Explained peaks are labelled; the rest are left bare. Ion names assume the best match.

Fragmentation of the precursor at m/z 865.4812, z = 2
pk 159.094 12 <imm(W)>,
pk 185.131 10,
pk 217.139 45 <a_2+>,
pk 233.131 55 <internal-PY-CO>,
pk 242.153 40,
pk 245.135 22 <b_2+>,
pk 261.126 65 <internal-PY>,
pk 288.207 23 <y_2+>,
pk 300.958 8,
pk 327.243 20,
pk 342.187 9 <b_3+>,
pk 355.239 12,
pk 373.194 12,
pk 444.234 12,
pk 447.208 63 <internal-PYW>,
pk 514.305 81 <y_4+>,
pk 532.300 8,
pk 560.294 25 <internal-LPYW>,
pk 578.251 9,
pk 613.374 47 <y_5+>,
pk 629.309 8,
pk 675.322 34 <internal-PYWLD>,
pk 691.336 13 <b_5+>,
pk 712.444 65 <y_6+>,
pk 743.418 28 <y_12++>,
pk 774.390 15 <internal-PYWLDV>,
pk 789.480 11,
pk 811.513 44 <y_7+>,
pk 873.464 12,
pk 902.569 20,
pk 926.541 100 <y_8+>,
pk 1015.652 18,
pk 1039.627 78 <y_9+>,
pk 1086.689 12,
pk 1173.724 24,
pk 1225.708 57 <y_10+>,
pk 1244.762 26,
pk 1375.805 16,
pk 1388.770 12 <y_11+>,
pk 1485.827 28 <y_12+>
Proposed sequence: MLPYWLDVVVPELR
Estimated confidence: near certain
Modified residues: none
Chemical formula: C83H128N18O20S
Calculated mass: 1728.9273 Da
Matched intensity: 77%
Backbone bonds with an ion: 10 of 13
Source protein: 2,3-bisphosphoglycerate-dependent phosphoglycerate mutase (gpmA, A0AB35G0E4)
Location: 152-165
Species: Leuconostoc gelidum
Likely also present: IAGLMASAIISDTLLLK/2 at m/z 865.52, with b_2+ (185.131), b_3+ (242.153), b_4+ (355.239), y_7+ (789.480), y_8+ (902.569), y_9+ (1015.652), y_10+ (1086.689), y_11+ (1173.724), y_12+ (1244.762), y_13+ (1375.805)

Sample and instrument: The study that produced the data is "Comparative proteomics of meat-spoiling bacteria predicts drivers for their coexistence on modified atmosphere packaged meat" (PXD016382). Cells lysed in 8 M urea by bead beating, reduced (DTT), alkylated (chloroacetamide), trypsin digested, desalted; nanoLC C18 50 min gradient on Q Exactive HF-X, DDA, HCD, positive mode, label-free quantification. Conditions of this sample: material: bacterial cells; medium: meat simulation medium; time: exponential growth phase. The proteins were cleaved with trypsin. Acquisition: HCD on Q Exactive HF-X.